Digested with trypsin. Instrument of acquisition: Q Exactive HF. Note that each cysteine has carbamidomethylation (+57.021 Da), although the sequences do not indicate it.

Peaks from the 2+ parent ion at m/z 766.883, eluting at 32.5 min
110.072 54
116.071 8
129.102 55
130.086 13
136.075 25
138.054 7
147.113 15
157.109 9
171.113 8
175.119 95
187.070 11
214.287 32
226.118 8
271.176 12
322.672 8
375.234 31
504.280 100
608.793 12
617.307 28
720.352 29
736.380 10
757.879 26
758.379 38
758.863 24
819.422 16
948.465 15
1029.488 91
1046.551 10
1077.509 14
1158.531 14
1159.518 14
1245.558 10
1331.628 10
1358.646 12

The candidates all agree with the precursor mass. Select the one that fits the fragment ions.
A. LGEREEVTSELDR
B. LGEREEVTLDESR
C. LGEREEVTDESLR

Result: C, LGEREEVTDESLR. Matches (b and y ions) = 8 for A, 8 for B and 13 for C.

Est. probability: 99%
Labelled peaks:
504.28: y4
175.12: y1
1029.49: b9
758.38: parent-H2O++ isotope
375.23: y3
720.35: y6
617.31: y10++
757.88: parent-H2O++
819.42: y7
948.47: y8
1158.53: b10
1077.51: y9
1358.65: b12
608.79: y10-NH3++
271.18: y2-NH3
187.07: GE internal
1245.56: b11
157.11: y1-H2O
171.11: b2